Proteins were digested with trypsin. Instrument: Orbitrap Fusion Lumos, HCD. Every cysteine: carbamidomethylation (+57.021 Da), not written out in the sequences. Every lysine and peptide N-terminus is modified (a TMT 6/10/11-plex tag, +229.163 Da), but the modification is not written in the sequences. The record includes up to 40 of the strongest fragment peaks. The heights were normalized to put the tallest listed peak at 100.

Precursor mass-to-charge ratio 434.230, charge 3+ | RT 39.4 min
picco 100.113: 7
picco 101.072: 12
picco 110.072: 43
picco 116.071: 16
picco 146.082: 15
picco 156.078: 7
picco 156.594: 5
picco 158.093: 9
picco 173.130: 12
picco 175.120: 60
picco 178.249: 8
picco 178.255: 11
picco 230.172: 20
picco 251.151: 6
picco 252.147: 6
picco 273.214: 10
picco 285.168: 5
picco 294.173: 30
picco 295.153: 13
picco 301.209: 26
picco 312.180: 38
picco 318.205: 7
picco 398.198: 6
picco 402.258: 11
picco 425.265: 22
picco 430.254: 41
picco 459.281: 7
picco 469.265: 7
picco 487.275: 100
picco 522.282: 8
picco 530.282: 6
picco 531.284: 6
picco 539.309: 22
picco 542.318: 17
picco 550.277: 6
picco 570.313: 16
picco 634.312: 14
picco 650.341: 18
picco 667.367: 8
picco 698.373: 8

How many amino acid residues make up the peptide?
The peptide is 9 residues long.

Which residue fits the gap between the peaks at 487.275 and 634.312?
Subtraction gives 147.037, which matches the residue mass of methionine (M) with oxidation (147.035).

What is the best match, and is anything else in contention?
AEGM(ox)QNLHR, probability 99%

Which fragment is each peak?
mz,ion
487.275,b3
175.120,y1
110.072,imm. H
430.254,b2
312.180,y2
301.209,b1
539.309,y4
425.265,y3
230.172,whole tag
650.341,y5-NH3
570.313,b4-CH4SO
634.312,b4
295.153,y2-NH3
101.072,imm. Q
402.258,a2
273.214,a1
158.093,y1-NH3
667.367,y5
522.282,y4-NH3
698.373,b5-CH4SO
459.281,a3
469.265,b3-H2O
251.151,internal LH
156.594,y2^2